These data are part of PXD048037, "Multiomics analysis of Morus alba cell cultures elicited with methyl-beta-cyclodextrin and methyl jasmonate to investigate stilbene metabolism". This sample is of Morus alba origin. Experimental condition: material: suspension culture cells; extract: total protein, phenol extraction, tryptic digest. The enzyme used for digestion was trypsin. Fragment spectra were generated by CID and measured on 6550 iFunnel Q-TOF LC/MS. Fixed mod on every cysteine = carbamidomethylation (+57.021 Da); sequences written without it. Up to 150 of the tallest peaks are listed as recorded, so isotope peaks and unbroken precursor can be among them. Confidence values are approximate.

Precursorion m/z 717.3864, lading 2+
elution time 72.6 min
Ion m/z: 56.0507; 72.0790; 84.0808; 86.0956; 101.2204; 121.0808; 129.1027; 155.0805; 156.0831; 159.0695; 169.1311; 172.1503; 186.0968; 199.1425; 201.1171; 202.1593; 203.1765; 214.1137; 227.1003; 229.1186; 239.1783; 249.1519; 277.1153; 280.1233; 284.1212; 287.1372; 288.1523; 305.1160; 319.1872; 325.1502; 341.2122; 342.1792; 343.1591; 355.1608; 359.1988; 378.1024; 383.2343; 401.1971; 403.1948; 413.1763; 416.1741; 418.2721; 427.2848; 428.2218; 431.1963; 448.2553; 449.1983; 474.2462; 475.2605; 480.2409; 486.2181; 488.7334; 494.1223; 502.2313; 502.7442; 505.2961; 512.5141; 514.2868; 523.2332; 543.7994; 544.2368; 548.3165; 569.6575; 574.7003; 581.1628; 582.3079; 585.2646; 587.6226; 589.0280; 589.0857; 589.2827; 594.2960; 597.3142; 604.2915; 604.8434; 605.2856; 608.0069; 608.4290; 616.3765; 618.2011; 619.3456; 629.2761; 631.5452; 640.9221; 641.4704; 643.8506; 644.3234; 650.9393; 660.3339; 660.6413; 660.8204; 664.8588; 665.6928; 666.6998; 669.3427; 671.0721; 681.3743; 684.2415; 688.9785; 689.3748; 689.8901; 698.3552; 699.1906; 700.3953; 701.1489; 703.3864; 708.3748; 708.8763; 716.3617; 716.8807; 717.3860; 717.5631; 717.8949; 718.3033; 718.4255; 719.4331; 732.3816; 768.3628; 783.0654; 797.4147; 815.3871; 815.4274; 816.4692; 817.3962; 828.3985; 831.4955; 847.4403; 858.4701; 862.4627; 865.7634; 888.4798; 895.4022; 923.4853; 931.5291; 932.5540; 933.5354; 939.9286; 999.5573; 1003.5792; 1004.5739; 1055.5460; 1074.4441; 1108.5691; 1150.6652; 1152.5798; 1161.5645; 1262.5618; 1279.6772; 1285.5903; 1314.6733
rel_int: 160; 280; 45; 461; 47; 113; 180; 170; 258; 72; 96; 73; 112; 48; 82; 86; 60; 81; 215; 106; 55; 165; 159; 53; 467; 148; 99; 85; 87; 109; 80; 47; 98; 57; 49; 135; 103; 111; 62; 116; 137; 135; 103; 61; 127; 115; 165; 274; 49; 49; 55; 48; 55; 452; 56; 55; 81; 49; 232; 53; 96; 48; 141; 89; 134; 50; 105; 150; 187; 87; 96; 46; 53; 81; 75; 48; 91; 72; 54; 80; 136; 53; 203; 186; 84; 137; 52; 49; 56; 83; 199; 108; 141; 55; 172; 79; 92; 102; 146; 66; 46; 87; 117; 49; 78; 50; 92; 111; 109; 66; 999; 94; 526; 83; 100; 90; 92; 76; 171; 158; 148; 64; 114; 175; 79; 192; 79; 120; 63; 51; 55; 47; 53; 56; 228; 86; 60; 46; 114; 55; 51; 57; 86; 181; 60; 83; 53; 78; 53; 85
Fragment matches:
y4	418.2721
y5 +S	505.2961
y6 +N	619.3456
y8 +IV	831.4955
y9 +T	932.5540
y10 +A	1003.5792
y11 +F	1150.6652
y12 +E	1279.6772
b2 +GP	155.0805
b3 +E	284.1212
b4 +F	431.1963
b5 +A	502.2313
b8 +TIV	815.4274
y1-18	129.1027
y7-18	700.3953
b4-18	413.1763
b6-18	585.2646
b7-18	698.3552
b8-18	797.4147
p-18^2+	708.3748
p-17^2+	708.8763
p^2+	717.3860
imm V	72.0790
imm K-17	84.0808
imm L/I	86.0956
y10 M+1	1004.5739
Call: GPEFATIVNSVTAK
Conf.: 0.99
Mods: none | Formula: C64H104N16O21 | Error: +1.4 ppm | Share of listed intensity explained: 30% | Backbone bonds with an ion: 8 of 13